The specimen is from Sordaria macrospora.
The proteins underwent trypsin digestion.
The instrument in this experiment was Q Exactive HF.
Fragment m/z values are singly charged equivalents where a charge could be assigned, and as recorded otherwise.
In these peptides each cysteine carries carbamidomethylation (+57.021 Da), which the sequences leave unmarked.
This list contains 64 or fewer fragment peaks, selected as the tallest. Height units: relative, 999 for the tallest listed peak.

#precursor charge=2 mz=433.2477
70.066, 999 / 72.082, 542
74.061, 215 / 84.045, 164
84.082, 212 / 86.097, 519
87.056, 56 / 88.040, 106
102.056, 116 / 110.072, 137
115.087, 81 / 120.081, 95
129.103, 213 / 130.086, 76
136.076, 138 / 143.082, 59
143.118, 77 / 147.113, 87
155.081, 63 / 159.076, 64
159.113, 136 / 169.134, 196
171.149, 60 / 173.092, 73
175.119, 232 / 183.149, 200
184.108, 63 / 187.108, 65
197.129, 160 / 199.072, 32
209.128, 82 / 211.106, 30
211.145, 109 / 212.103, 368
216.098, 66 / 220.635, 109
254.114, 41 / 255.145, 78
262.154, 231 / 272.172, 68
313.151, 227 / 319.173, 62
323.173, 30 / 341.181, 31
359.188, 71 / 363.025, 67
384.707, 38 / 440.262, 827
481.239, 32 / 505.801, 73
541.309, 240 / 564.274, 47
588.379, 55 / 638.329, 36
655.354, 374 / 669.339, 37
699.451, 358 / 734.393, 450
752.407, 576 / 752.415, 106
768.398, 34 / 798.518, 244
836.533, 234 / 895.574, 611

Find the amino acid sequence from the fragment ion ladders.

Precursor m/z 433.2477 at 2+ works out to 864.481 Da neutral mass.

Reading from the C-terminal end, the y series starts at water plus a proton (19.018):
y1 175.119: +156.101 = R
y2 272.172: +97.053 = P
y4 440.262: +168.090 = a gap that could be A + P
y5 541.309: +101.047 = T
y6 655.354: +114.045 = N
y7 752.407: +97.053 = P
Mass difference, last y ion to MH+: 113.08 = L/I

Result: LPNT[168.090]PR, incomplete where a mass is shown. Mass does not tell L from I, so L stands for either.

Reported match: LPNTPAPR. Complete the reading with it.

- PA: calculated 168.090, observed 168.090
The whole peptide comes to 864.482 Da, against 864.481 measured.

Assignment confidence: secure
Identified fragments: 175.119 y1+; 272.172 y2+; 440.262 y4+; 220.635 y4++; 541.309 y5+; 655.354 y6+; 752.407 y7+; 211.145 b2+; 255.145 y2-NH3+; 262.154 y5-H2O++; 638.329 y6-NH3+; 319.173 y6-H2O++; 734.393 y7-H2O+; 183.149 a2+; 184.108 internal PN-CO; 212.103 internal PN; 216.098 internal NT; 313.151 internal PNT; 481.239 internal PNTPA; 70.066 imm. P; 74.061 imm. T; 86.097 imm. L/I; 87.056 imm. N